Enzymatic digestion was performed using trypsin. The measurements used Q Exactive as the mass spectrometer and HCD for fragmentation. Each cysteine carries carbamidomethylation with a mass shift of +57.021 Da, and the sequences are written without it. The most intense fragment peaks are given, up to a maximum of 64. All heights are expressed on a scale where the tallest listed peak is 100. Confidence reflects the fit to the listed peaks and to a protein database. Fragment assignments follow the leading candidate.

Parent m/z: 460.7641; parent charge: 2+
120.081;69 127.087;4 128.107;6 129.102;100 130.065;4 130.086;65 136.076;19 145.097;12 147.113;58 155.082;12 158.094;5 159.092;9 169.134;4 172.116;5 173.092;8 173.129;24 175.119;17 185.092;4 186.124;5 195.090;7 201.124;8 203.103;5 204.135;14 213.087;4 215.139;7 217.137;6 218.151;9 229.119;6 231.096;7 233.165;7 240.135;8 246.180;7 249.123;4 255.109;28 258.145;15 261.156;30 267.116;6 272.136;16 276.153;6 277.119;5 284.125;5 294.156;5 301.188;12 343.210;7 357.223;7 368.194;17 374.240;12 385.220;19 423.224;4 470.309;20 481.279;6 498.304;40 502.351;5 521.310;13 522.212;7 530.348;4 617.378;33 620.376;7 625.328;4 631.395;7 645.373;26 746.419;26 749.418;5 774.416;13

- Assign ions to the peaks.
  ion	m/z
y1 +K	147.113
y2 +E	276.153
y3 +F	423.224
b2 +DR	272.136
b3 +L	385.220
b4 +I	498.304
b5 +F	645.373
b6 +E	774.416
y1-H2O	129.102
y1-NH3	130.086
y2-H2O	258.145
b2-NH3	255.109
b3-NH3	368.194
b4-NH3	481.279
a3	357.223
a4	470.309
a5	617.378
a6	746.419
int FE-CO	249.123
int FE	277.119
int RLIF	530.348
immonium F	120.081

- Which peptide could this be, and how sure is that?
  DRLIFEK
Reliability: almost certain

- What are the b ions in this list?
  b2, b3, b4, b5 and b6.

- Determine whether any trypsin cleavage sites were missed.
  Yes, 1: after R2.

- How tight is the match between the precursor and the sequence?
  Theory gives m/z 460.7636; the error is then +1.0 ppm.

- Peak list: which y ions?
  y1, y2 and y3.